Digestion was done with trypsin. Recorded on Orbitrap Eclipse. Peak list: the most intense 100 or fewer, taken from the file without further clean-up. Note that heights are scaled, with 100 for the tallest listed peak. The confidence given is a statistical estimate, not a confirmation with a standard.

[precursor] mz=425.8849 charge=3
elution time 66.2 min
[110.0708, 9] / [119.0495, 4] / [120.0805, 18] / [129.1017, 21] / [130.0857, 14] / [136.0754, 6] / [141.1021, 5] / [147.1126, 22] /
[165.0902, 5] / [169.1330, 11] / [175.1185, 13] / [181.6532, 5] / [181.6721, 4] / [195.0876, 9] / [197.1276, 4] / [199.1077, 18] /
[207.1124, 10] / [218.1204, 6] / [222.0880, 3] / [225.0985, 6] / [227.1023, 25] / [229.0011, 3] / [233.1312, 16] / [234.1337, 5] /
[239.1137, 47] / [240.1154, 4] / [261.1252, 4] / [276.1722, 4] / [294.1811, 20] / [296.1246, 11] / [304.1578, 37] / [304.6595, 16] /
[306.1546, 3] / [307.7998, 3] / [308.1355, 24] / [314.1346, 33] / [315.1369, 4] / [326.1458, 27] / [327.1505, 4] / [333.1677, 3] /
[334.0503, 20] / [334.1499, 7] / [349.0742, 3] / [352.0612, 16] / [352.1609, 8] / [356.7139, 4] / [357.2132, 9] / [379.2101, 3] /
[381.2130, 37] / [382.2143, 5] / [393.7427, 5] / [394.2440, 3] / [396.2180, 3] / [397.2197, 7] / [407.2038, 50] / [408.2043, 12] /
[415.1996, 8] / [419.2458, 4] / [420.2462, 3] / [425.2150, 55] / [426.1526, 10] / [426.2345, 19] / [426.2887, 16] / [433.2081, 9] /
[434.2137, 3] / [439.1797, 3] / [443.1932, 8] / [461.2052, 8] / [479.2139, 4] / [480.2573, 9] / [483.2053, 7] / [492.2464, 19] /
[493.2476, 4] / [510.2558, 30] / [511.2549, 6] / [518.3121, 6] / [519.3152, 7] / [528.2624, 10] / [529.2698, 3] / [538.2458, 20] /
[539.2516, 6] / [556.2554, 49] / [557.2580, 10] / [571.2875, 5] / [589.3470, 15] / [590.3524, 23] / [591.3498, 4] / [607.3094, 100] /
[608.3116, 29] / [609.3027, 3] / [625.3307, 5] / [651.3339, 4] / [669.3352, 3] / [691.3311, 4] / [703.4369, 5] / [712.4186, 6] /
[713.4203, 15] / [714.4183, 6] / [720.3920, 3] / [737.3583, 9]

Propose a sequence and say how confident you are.
THSVMLPESFK (confident)

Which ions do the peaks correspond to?
110.0708 → Imm-H
120.0805 → Imm-F
129.1017 → y1-18
130.0857 → y1-17
147.1126 → y1
199.1077 → int PE-28
225.0985 → int HS
227.1023 → int PE
239.1137 → b2
240.1154 → b2+i
276.1722 → y2-18
294.1811 → y2
296.1246 → int PES-18
304.1578 → y5^2
304.6595 → y5^2+i
308.1355 → b3-18
314.1346 → int PES
315.1369 → int PES+i
326.1458 → b3
327.1505 → b3+i
381.2130 → y3
382.2143 → y3+i
407.2038 → b4-18
408.2043 → b4-18+i
461.2052 → int PESF
492.2464 → y4-18
493.2476 → y4-18+i
510.2558 → y4
511.2549 → y4+i
528.2624 → a5
529.2698 → a5+i
538.2458 → b5-18
539.2516 → b5-18+i
556.2554 → b5
557.2580 → b5+i
607.3094 → y5
608.3116 → y5+i
651.3339 → b6-18
669.3352 → b6
720.3920 → y6

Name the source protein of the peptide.
Broad-specificity linear acyl-CoA dehydrogenase FadE5 (fadE5, O53666), residues 71 to 81.